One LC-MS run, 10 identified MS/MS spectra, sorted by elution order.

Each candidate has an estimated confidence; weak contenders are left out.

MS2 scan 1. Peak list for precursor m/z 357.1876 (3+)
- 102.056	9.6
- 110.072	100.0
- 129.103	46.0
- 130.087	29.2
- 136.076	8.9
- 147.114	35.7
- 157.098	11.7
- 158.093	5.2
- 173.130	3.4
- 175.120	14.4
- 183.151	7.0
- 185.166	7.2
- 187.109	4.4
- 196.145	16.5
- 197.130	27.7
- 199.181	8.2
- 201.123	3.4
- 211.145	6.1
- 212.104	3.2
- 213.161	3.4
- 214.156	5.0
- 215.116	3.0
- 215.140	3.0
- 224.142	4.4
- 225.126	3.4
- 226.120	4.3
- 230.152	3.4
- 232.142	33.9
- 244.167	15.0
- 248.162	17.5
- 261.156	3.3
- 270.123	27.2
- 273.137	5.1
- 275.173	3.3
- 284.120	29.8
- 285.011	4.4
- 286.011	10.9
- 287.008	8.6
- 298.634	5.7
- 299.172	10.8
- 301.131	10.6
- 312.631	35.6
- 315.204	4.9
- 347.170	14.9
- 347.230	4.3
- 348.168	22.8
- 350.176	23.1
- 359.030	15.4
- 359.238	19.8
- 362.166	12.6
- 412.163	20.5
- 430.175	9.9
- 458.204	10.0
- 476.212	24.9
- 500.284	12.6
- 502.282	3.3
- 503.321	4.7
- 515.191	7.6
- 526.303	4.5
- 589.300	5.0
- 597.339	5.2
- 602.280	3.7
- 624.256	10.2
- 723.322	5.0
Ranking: {"HYEHGVVTK": "very strong, 99%"}
Bond coverage: 7 of 8
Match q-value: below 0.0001
Measured neutral mass: 1068.541 Da
Marked peaks: 102.06 immonium E, 110.07 immonium H, 129.10 y1-H2O, 130.09 y1-NH3, 136.08 immonium Y, 147.11 y1, 157.10 GV internal, 173.13 VT-CO internal, 201.12 VT internal, 215.14 y4-NH3^2+, 230.15 y2-H2O, 248.16 y2, 273.14 a2, 284.12 b4^2+, 301.13 b2, 312.63 b5^2+, 347.23 y3, 362.17 b6^2+, 412.16 b3-H2O, 430.18 b3, 503.32 y5, 624.26 b5, 723.32 b6

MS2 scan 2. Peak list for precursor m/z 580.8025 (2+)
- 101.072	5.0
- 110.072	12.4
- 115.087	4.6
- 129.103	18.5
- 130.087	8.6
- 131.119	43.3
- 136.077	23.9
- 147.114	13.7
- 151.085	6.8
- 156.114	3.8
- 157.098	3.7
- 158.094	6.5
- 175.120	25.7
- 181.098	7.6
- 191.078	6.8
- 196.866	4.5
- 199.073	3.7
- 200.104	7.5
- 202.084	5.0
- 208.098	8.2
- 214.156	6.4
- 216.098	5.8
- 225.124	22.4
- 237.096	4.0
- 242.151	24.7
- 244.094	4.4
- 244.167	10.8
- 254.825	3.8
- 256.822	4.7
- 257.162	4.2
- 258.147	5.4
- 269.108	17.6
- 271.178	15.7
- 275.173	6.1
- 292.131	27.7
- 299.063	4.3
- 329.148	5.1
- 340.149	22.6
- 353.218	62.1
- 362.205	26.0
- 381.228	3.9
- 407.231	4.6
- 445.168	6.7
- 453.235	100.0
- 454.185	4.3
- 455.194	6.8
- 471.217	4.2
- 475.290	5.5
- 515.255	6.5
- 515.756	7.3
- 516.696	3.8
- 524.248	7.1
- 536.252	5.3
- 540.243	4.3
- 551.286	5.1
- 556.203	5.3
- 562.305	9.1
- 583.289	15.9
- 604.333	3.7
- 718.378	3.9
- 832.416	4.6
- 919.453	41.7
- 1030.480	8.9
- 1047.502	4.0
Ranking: {"LQSNNELSQK": "very strong, 99%"}
Bond coverage: 9 of 9
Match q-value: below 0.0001
Measured neutral mass: 1159.590 Da
Marked peaks: 101.07 immonium Q, 129.10 y1-H2O, 130.09 y1-NH3, 147.11 y1, 214.16 a2, 225.12 b2-NH3, 242.15 b2, 257.16 y2-H2O, 258.15 y2-NH3, 275.17 y2, 362.21 y3, 445.17 SNNE internal, 475.29 y4, 515.26 y9-H2O^2+, 515.76 y9-H2O^2+ 13C, 540.24 b5-NH3, 604.33 y5, 718.38 y6, 832.42 y7, 919.45 y8, 1030.48 y9-NH3, 1047.50 y9

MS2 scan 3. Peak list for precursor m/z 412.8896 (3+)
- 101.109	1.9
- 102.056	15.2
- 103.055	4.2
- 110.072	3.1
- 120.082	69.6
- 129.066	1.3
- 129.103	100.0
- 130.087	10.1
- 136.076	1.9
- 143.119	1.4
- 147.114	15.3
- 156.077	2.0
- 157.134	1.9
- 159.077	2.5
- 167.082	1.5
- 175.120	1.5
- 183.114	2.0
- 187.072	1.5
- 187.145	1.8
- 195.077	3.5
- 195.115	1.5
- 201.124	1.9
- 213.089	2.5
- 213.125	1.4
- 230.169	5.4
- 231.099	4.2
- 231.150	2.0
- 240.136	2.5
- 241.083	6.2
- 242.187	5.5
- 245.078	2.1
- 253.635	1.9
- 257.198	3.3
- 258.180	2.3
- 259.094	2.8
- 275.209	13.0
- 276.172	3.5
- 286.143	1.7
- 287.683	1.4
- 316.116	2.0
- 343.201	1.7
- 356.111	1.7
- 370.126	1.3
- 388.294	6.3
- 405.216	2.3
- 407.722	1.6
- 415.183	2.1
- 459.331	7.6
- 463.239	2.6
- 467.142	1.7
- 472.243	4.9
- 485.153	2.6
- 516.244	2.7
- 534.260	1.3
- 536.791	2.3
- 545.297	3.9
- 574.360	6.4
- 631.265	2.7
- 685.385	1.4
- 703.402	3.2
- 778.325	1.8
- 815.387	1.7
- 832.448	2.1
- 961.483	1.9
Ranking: {"FKEEEDALKK": "very strong, 99%"}
Bond coverage: 9 of 9
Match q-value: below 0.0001
Measured neutral mass: 1235.647 Da
Marked peaks: 101.11 immonium K, 102.06 immonium E, 120.08 immonium F, 129.10 y1-H2O, 130.09 y1-NH3, 147.11 y1, 159.08 DA-CO internal, 187.07 DA internal, 230.17 y4^2+, 231.10 EE-CO internal, 241.08 EE-H2O internal, 242.19 LK internal, 245.08 ED internal, 257.20 y2-H2O, 258.18 y2-NH3, 259.09 EE internal, 275.21 y2, 276.17 b2, 287.68 y5^2+, 316.12 EDA internal, 343.20 y6-H2O^2+, 388.29 y3, 405.22 b3, 407.72 y7-H2O^2+, 459.33 y4, 472.24 y8-H2O^2+, 516.24 b4-H2O, 534.26 b4, 545.30 y9^2+, 574.36 y5, 685.39 y6-H2O, 703.40 y6, 778.33 b6, 832.45 y7, 961.48 y8

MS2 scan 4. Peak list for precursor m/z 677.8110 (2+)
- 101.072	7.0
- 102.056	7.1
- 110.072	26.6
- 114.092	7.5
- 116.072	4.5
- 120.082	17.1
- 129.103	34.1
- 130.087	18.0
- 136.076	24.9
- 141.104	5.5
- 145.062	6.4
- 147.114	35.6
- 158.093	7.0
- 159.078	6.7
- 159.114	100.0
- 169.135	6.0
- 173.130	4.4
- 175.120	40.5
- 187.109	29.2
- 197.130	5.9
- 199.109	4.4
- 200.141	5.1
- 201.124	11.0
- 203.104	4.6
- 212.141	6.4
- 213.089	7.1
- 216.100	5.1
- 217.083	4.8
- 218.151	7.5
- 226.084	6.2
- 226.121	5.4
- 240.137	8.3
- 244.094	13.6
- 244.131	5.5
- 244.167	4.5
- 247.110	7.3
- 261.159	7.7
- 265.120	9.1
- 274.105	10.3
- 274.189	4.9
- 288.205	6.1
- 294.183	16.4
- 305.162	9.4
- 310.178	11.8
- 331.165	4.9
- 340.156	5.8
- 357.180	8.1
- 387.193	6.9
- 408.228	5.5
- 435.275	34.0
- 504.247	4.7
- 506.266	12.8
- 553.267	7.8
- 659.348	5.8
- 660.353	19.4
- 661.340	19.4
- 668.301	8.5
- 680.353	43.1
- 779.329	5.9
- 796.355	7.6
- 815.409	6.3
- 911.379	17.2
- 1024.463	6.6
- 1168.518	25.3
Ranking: {"SVGSLDQDNEYK": "very strong, 99%"}
Bond coverage: 9 of 11
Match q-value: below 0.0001
Measured neutral mass: 1353.607 Da
Marked peaks: 101.07 immonium Q, 102.06 immonium E, 129.10 y1-H2O, 130.09 y1-NH3, 136.08 immonium Y, 147.11 y1, 159.11 a2, 187.11 b2, 226.12 b3-H2O, 244.13 b3, 310.18 y2, 331.17 b4, 357.18 LDQ internal, 553.27 y4, 668.30 y5, 779.33 y6-NH3, 796.36 y6, 911.38 y7, 1024.46 y8, 1168.52 y10

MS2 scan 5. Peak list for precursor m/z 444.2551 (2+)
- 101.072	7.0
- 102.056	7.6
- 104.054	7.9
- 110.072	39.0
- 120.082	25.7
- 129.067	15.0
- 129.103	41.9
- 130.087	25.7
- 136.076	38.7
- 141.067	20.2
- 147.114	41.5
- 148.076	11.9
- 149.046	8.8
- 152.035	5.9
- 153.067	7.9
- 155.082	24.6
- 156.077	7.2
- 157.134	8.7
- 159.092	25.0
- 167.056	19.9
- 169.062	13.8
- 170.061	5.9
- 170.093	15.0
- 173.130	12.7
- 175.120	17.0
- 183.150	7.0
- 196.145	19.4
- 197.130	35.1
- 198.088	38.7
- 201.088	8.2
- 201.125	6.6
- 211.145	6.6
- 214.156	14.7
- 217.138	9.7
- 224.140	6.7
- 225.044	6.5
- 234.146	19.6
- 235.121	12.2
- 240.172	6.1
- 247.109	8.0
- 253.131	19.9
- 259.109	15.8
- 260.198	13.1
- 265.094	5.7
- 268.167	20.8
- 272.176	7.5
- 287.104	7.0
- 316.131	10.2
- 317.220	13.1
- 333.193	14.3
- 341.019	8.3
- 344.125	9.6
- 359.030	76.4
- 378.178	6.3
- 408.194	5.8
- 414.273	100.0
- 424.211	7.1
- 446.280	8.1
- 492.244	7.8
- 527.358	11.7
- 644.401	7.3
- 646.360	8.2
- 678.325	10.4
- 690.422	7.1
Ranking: {"QIAEIWK": "strong, 90%"}
Bond coverage: 4 of 6
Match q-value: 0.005
Measured neutral mass: 886.496 Da
Marked peaks: 101.07 a1, 102.06 immonium E, 129.10 y1-H2O, 130.09 y1-NH3, 147.11 y1, 159.09 immonium W, 214.16 a2, 224.14 b2-H2O, 333.19 y2, 424.21 b4-H2O, 446.28 y3, 646.36 y5

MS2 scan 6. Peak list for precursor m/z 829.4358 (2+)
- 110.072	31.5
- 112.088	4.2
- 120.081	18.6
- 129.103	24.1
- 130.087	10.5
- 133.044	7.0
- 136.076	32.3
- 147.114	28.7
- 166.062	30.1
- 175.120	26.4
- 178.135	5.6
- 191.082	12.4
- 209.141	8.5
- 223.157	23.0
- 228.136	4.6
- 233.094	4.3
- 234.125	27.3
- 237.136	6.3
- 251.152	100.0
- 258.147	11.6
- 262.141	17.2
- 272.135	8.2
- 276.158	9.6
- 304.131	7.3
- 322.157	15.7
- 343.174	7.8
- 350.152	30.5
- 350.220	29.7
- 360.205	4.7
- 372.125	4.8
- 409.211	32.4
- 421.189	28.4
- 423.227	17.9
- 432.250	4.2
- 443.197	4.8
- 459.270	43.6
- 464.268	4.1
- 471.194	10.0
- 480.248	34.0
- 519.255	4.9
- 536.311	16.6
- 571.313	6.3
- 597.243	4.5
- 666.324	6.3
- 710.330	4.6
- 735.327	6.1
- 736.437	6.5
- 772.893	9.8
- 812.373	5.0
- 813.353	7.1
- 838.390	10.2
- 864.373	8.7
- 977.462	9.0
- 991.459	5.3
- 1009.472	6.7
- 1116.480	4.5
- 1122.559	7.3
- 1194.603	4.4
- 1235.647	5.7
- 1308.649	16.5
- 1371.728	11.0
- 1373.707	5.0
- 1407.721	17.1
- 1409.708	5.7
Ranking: {"LHVNNTNESILFEK": "very strong, 99%"}
Bond coverage: 10 of 13
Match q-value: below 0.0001
Measured neutral mass: 1656.857 Da
Marked peaks: 110.07 immonium H, 120.08 immonium F, 129.10 y1-H2O, 130.09 y1-NH3, 147.11 y1, 209.14 HV-CO internal, 223.16 a2, 237.14 HV internal, 251.15 b2, 258.15 y2-H2O, 276.16 y2, 350.22 b3, 423.23 y3, 464.27 b4, 536.31 y4, 736.44 y6, 772.89 y13^2+, 991.46 b9-H2O, 1009.47 b9, 1122.56 b10, 1194.60 y10, 1235.65 b11, 1308.65 y11, 1407.72 y12

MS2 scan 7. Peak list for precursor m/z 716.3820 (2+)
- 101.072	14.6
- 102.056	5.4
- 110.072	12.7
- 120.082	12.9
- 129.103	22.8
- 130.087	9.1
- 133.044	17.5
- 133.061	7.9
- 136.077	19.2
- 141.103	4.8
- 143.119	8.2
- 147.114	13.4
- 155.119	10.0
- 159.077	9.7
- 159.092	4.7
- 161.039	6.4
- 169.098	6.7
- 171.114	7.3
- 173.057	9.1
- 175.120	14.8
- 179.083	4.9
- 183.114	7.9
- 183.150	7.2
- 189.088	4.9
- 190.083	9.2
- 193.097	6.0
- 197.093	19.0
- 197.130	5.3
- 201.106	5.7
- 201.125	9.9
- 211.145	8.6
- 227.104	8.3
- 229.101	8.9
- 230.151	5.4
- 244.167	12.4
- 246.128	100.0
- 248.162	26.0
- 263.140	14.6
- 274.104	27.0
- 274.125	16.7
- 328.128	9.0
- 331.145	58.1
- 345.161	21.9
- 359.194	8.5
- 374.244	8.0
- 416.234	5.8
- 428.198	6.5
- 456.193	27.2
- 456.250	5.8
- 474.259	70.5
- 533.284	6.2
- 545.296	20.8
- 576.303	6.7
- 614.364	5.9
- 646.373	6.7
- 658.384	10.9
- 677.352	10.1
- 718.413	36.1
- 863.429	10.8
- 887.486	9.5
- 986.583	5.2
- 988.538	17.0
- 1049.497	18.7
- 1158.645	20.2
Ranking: {"C[Carbamidomethyl]LGLTTQLAPETK": "very strong, 99%"}
Bond coverage: 9 of 12
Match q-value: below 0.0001
Measured neutral mass: 1430.749 Da
Marked peaks: 101.07 immonium Q, 102.06 immonium E, 129.10 y1-H2O, 130.09 y1-NH3, 133.04 a1, 141.10 AP-CO internal, 143.12 LG-CO internal, 147.11 y1, 169.10 AP internal, 171.11 LG internal, 227.10 PE internal, 230.15 y2-H2O, 246.13 a2, 248.16 y2, 274.13 b2, 331.15 b3, 359.19 y3-H2O, 456.25 y4-H2O, 474.26 y4, 545.30 y5, 658.38 y6, 887.49 y8, 988.54 y9, 1158.65 y11

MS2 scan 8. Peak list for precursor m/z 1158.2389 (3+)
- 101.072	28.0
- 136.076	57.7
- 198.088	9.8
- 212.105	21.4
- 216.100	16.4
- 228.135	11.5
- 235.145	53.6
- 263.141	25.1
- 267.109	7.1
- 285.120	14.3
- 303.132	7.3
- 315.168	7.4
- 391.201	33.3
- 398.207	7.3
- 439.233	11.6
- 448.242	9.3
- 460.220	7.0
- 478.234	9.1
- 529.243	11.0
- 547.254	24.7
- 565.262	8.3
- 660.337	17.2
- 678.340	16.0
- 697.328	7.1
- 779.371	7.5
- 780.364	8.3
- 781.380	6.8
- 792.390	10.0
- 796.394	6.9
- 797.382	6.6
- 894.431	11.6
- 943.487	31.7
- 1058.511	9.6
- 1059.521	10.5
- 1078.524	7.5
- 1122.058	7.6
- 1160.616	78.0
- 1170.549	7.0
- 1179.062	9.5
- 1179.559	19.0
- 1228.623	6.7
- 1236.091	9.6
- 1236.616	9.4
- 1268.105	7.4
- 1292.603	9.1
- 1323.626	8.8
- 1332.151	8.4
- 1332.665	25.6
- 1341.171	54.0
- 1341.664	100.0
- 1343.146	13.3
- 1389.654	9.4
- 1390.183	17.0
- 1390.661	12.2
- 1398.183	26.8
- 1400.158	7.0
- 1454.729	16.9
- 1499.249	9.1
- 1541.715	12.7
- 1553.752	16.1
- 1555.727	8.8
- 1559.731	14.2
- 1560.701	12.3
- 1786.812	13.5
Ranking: {"YVQSSINPNINSGNVVNLSEGEVDHKTESVDK": "very strong, 99%"}
Bond coverage: 16 of 31
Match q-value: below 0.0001
Measured neutral mass: 3471.695 Da
Marked peaks: 101.07 immonium Q, 136.08 immonium Y, 198.09 QS-H2O internal, 212.11 NP internal, 216.10 QS internal, 228.14 VQ internal, 235.15 a2, 263.14 b2, 285.12 QSS-H2O internal, 303.13 QSS internal, 315.17 VQS internal, 391.20 b3, 439.23 INPN internal, 448.24 y4, 460.22 b4-H2O, 478.23 b4, 547.25 b5-H2O, 565.26 b5, 660.34 b6-H2O, 678.34 b6, 780.36 y14^2+, 792.39 b7, 943.49 y8, 1058.51 y9, 1059.52 y9 13C, 1078.52 y20^2+, 1122.06 y21^2+, 1170.55 y22-NH3^2+, 1179.06 y22^2+, 1179.56 y22^2+ 13C, 1292.60 y24^2+, 1332.15 y25-H2O^2+, 1332.67 y25-NH3^2+, 1341.17 y25^2+, 1341.66 y25^2+ 13C, 1389.65 b26-NH3^2+, 1398.18 b26^2+, 1454.73 y27^2+, 1541.72 y14-H2O, 1559.73 y14, 1786.81 y16

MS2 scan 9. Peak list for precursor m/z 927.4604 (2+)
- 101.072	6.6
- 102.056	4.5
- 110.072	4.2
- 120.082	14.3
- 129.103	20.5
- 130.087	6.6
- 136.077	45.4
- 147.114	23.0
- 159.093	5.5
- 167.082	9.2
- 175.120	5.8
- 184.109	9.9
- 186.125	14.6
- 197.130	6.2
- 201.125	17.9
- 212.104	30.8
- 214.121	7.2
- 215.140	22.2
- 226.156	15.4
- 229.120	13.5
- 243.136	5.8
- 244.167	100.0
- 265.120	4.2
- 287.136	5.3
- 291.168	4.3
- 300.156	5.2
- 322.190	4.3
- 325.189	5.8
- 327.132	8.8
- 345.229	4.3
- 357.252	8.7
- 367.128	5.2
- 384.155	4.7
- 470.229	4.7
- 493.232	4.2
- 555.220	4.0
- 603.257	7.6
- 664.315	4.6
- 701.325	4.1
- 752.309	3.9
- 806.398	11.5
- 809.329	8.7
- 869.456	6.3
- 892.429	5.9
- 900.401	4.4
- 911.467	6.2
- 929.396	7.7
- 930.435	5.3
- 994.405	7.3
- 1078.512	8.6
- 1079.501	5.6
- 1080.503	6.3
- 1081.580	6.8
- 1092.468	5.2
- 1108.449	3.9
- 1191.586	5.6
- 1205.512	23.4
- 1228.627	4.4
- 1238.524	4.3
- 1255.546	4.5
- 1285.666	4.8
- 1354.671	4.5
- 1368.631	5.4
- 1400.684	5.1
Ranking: {"NVTGQYLWLDDSSDLK": "strong, 90%"}
Bond coverage: 7 of 15
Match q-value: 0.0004
Measured neutral mass: 1852.906 Da
Marked peaks: 101.07 immonium Q, 129.10 y1-H2O, 130.09 y1-NH3, 136.08 immonium Y, 147.11 y1, 159.09 immonium W, 186.13 a2, 214.12 b2, 287.14 TGQ internal, 664.32 y6, 892.43 y8, 1078.51 y9, 1191.59 y10, 1354.67 y11

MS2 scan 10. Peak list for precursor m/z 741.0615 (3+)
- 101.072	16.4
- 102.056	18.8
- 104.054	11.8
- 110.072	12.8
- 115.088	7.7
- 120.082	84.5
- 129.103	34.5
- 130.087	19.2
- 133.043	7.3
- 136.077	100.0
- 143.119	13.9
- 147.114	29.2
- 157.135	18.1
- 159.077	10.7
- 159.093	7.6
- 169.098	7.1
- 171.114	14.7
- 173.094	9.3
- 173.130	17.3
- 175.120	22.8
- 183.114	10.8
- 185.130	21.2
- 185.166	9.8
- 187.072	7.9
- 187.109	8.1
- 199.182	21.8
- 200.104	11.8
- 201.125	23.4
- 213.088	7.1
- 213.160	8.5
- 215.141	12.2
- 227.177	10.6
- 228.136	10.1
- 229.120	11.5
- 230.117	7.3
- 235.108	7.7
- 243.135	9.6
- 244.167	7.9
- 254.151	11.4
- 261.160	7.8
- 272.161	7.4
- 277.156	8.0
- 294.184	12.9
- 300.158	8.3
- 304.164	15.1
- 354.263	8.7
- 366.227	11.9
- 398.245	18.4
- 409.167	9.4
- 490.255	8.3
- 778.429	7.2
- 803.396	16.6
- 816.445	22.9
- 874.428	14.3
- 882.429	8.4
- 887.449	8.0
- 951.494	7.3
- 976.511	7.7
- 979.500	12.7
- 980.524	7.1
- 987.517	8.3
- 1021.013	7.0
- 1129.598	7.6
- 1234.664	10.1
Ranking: {"RFDVALNYIAAIAGDLVDER": "strong, 90%"}
Bond coverage: 8 of 19
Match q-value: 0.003
Measured neutral mass: 2220.163 Da
Marked peaks: 102.06 immonium E, 120.08 immonium F, 136.08 immonium Y, 175.12 y1, 304.16 y2, 398.25 VALN internal, 490.26 b8^2+, 803.40 y7, 816.45 b7, 874.43 y8, 979.50 b8, 987.52 y9, 1129.60 y11, 1234.66 b11

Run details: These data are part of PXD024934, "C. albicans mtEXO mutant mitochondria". Sample from Candida albicans. Sample conditions: material: isolated mitochondria; extract: FASP trypsin digest. enzyme=trypsin. How were the spectra acquired? On LTQ Orbitrap Elite, using HCD.